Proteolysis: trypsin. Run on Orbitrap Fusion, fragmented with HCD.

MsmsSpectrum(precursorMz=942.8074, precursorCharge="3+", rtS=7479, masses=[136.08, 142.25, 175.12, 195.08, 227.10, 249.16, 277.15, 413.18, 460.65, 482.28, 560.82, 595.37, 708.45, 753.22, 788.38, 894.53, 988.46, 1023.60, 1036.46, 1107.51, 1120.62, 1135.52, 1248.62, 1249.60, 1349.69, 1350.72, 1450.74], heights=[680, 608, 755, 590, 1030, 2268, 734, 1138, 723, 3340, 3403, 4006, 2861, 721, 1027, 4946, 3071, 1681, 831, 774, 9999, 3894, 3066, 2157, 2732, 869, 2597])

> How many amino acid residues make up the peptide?
Number of residues: 25.

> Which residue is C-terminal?
The residue is arginine (R).

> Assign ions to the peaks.
mz,ion
136.08,immonium Y
175.12,y1
227.10,int(PE)
249.16,a2
277.15,b2
413.18,int(PEW)
482.28,y4
560.82,y9++
595.37,y5
708.45,y6
788.38,b7
894.53,y7
988.46,b9
1107.51,b20-H2O++
1120.62,y9
1135.52,b10
1248.62,b11
1249.60,b23-NH3++
1349.69,y12
1450.74,y13

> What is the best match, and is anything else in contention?
YLVGSHMAEFLQTGGDPEWLLGLHR (confidence 99%)

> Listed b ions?
b2, b7, b9, b10 and b11.